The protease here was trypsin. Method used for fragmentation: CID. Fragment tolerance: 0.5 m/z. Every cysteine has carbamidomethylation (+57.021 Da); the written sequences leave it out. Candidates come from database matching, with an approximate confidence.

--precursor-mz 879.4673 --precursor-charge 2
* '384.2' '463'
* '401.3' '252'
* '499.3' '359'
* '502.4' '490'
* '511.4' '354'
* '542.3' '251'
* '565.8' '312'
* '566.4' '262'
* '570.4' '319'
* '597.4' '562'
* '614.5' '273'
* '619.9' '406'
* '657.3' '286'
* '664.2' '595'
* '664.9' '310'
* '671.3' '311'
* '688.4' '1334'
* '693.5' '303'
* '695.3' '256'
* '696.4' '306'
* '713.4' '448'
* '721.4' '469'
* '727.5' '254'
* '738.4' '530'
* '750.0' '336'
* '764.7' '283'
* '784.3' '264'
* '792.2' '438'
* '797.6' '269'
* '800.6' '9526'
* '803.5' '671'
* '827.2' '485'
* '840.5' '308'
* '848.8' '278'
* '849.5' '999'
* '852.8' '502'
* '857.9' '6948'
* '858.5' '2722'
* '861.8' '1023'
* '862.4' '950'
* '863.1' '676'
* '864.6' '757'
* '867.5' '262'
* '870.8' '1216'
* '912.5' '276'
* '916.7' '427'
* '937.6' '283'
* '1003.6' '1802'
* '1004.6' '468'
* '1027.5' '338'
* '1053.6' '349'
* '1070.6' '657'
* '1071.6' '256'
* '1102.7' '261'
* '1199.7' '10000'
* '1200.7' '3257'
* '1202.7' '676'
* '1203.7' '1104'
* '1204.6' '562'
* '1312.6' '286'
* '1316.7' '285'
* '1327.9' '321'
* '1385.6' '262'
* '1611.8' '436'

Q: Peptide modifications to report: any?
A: Yes. The peptide carries the following: carbamylation on the N-terminus.

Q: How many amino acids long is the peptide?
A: Residue count: 16.

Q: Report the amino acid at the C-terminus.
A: Lysine, symbol K.

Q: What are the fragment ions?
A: y4 = 502.4, y6 +SV = 688.4, y7 +D = 803.5, y8 +L = 916.7, y9 +S = 1003.6, y10 +V = 1102.7, y11 +P = 1199.7, y12 +K = 1327.9, y13(2+) +N = 721.4, y15(2+) +TG = 800.6, b10 = 1070.6, b13 +SVE = 1385.6, b15 +LI = 1611.8, b5-NH3 = 542.3, b7-NH3 = 738.4, b9-H2O = 937.6, b10-NH3 = 1053.6, parent-H2O(2+) = 870.8, y9 iso1 = 1004.6, b10 iso1 = 1071.6, y11 iso1 = 1200.7

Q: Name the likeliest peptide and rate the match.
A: (+43.01)-DTGNKPVSLDSVELIK
Estimated probability: 0.85
Lower-ranked matches: other - 0.15